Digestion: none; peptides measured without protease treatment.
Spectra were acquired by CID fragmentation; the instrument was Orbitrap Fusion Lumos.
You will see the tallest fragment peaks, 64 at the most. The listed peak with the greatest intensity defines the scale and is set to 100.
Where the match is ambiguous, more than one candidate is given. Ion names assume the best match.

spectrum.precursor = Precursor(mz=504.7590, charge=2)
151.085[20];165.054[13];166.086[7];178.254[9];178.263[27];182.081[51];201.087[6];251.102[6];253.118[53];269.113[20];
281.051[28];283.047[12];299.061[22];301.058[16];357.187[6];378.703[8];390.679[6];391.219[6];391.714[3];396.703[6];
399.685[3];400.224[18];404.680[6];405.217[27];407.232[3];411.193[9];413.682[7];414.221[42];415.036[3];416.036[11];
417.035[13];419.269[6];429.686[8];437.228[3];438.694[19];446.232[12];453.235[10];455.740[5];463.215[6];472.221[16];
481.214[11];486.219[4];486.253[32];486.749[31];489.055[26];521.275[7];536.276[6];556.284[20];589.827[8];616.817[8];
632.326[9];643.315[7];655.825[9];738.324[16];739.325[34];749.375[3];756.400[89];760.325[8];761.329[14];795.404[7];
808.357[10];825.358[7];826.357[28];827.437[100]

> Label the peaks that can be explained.
y1 = 182.081, b2 = 201.087, y2 = 253.118, b3 = 357.187, b7 2+ = 378.703, b8-H2O 2+ = 405.217, b8 2+ = 414.221, y4 = 453.235, b5 = 556.284, b6 = 643.315, b7 = 756.400, b8 = 827.437

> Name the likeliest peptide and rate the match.
AERAQSIAY (99%)

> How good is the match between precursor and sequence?
Calculated m/z: 504.7591; error: -0.2 ppm.

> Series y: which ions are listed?
y1, y2 and y4.

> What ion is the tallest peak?
m/z 827.437 is assigned as b8, that is, the first 8 residues (AERAQSIA), charge 1+.

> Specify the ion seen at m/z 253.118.
m/z: 253.118 | Ion: y2 | Description: the last 2 residues (AY), charge 1+